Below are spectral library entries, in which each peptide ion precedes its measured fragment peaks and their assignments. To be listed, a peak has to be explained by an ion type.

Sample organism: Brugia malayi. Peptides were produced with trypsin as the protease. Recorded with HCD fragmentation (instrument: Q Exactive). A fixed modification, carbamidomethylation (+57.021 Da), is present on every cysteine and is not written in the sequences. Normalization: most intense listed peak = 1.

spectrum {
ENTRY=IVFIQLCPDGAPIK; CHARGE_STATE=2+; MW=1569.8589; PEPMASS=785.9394
| MZ | height | assignment |
| :--- | :--- | :--- |
| 101.071 | 0.16 | immonium Q |
| 120.081 | 1.00 | immonium F |
| 129.102 | 0.19 | y1-H2O |
| 130.086 | 0.15 | y1-NH3 |
| 133.043 | 0.17 | immonium C(cam) |
| 141.102 | 0.08 | int(AP-CO) |
| 147.112 | 0.30 | y1 |
| 169.097 | 0.07 | int(AP) |
| 183.149 | 0.27 | int(PI-CO) |
| 185.164 | 0.62 | a2 |
| 211.143 | 0.12 | int(PI) |
| 213.087 | 0.09 | int(PD) |
| 213.159 | 0.58 | b2 |
| 214.154 | 0.08 | int(IQ-CO) |
| 219.149 | 0.06 | int(VF-CO) |
| 226.118 | 0.09 | int(GAP) |
| 233.164 | 0.32 | int(FI-CO) |
| 242.149 | 0.19 | int(IQ) |
| 247.144 | 0.07 | int(VF) |
| 260.196 | 0.12 | y2 |
| 261.159 | 0.08 | int(FI) |
| 270.108 | 0.14 | int(PDG) |
| 341.145 | 0.10 | int(PDGA) |
| 357.249 | 0.45 | y3 |
| 360.227 | 0.30 | b3 |
| 389.217 | 0.16 | int(FIQ) |
| 473.311 | 0.08 | b4 |
| 485.307 | 0.18 | y5 |
| 502.301 | 0.06 | int(FIQL) |
| 697.385 | 0.33 | y7 |
| 857.417 | 0.26 | y8 |
| 970.503 | 0.28 | y9 |
| 1081.536 | 0.09 | y10-NH3 |
| 1098.559 | 0.22 | y10 |
| 1211.642 | 0.08 | y11 |
}
Confidence in the match: 99%

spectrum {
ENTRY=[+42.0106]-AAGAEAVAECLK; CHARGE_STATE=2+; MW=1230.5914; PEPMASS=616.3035
| MZ | height | assignment |
| :--- | :--- | :--- |
| 101.071 | 0.08 | int(AG-CO) |
| 102.055 | 0.11 | immonium E |
| 114.055 | 0.08 | b1 |
| 129.066 | 0.26 | int(AG) |
| 129.102 | 0.13 | y1-H2O |
| 130.086 | 0.14 | y1-NH3 |
| 133.043 | 0.10 | immonium C(cam) |
| 143.117 | 0.04 | int(AV-CO) |
| 147.112 | 0.14 | y1 |
| 171.112 | 0.12 | int(AV) |
| 173.092 | 0.09 | int(AE-CO) |
| 185.092 | 0.72 | b2 |
| 200.103 | 0.15 | int(AGA) |
| 201.087 | 0.35 | int(AE) |
| 242.113 | 1.00 | b3 |
| 242.149 | 0.03 | int(AVA) |
| 246.127 | 0.13 | int(CL-CO) |
| 258.108 | 0.10 | int(GAE) |
| 260.196 | 0.09 | y2 |
| 272.068 | 0.04 | int(EC-H2O) |
| 272.124 | 0.08 | int(AEA) |
| 274.122 | 0.03 | int(CL) |
| 282.145 | 0.04 | int(EAV-H2O) |
| 290.081 | 0.03 | int(EC) |
| 300.153 | 0.06 | int(EAV) |
| 313.150 | 0.36 | b4 |
| 329.145 | 0.15 | int(AGAE) |
| 361.116 | 0.13 | int(AEC) |
| 371.191 | 0.03 | int(AEAV) |
| 420.226 | 0.23 | y3 |
| 442.192 | 0.25 | b5 |
| 513.229 | 0.15 | b6 |
| 531.257 | 0.07 | y4-H2O |
| 549.270 | 0.21 | y4 |
| 607.297 | 0.02 | parent-H2O++ |
| 612.297 | 0.09 | b7 |
| 620.306 | 0.47 | y5 |
| 719.375 | 0.33 | y6 |
| 790.411 | 0.32 | y7 |
| 919.452 | 0.28 | y8 |
| 1047.515 | 0.03 | y10 |
}
Confidence in the match: 99%

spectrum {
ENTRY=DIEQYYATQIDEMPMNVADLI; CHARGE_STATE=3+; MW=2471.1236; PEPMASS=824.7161
| MZ | height | assignment |
| :--- | :--- | :--- |
| 101.071 | 0.20 | immonium Q |
| 102.055 | 0.16 | immonium E |
| 104.052 | 0.22 | immonium M |
| 132.101 | 0.18 | y1 |
| 136.075 | 0.71 | immonium Y |
| 201.122 | 1.00 | a2 |
| 229.117 | 0.41 | b2 |
| 245.184 | 0.17 | y2 |
| 286.138 | 0.06 | int(VAD) |
| 340.148 | 0.07 | b3-H2O |
| 343.141 | 0.36 | int(PMN) |
| 358.158 | 0.18 | b3 |
| 442.209 | 0.20 | int(PMNV) |
| 486.215 | 0.10 | b4 |
| 628.270 | 0.28 | int(PMNVAD) |
| 649.277 | 0.17 | b5 |
| 812.339 | 0.09 | b6 |
| 872.445 | 0.09 | y8 |
| 883.374 | 0.10 | b7 |
| 984.420 | 0.07 | b8 |
| 1112.481 | 0.06 | b9 |
}
Confidence in the match: 99%

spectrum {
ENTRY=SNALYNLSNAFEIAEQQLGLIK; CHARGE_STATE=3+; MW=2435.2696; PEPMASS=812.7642
| MZ | height | assignment |
| :--- | :--- | :--- |
| 120.080 | 1.00 | immonium F |
| 129.102 | 0.15 | y1-H2O |
| 130.086 | 0.24 | y1-NH3 |
| 136.075 | 0.40 | immonium Y |
| 147.112 | 0.66 | y1 |
| 202.081 | 0.79 | b2 |
| 255.107 | 0.12 | b3-H2O |
| 260.196 | 0.23 | y2 |
| 273.117 | 0.82 | b3 |
| 278.112 | 0.13 | int(YN) |
| 373.278 | 0.12 | y3 |
| 386.201 | 0.52 | b4 |
| 430.299 | 0.57 | y4 |
| 671.438 | 0.13 | y6 |
| 776.390 | 0.15 | b7 |
| 799.500 | 0.12 | y7 |
| 928.541 | 0.67 | y8 |
| 999.577 | 0.52 | y9 |
}
Confidence in the match: 99%

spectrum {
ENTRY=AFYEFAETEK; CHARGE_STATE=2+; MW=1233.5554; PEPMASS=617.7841
| MZ | height | assignment |
| :--- | :--- | :--- |
| 102.055 | 0.05 | immonium E |
| 120.081 | 1.00 | immonium F |
| 129.102 | 0.11 | y1-H2O |
| 130.086 | 0.07 | y1-NH3 |
| 136.075 | 0.67 | immonium Y |
| 147.112 | 0.10 | y1 |
| 173.092 | 0.02 | int(AE-CO) |
| 191.117 | 0.49 | a2 |
| 201.087 | 0.06 | int(AE) |
| 203.102 | 0.03 | int(ET-CO) |
| 213.087 | 0.05 | int(ET-H2O) |
| 219.112 | 0.19 | b2 |
| 231.097 | 0.04 | int(ET) |
| 249.123 | 0.05 | int(EF-CO) |
| 258.144 | 0.07 | y2-H2O |
| 259.107 | 0.02 | int(EF-H2O) |
| 265.118 | 0.14 | int(YE-CO) |
| 276.155 | 0.03 | y2 |
| 277.117 | 0.03 | int(EF) |
| 283.143 | 0.05 | int(FY-CO) |
| 284.123 | 0.03 | int(AET-H2O) |
| 293.112 | 0.15 | int(YE) |
| 302.134 | 0.02 | int(AET) |
| 311.138 | 0.01 | int(FY) |
| 330.144 | 0.02 | int(EFA-H2O) |
| 348.154 | 0.04 | int(EFA) |
| 377.202 | 0.10 | y3 |
| 382.175 | 0.03 | b3 |
| 440.180 | 0.04 | int(FYE) |
| 488.234 | 0.03 | y4-H2O |
| 506.245 | 0.05 | y4 |
| 508.732 | 0.03 | y8++ |
| 511.217 | 0.02 | b4 |
| 577.281 | 0.08 | y5 |
| 706.339 | 0.02 | y6-H2O |
| 724.349 | 0.19 | y6 |
| 835.381 | 0.03 | y7-H2O |
| 853.392 | 0.14 | y7 |
| 1016.455 | 0.22 | y8 |
}
Confidence in the match: 99%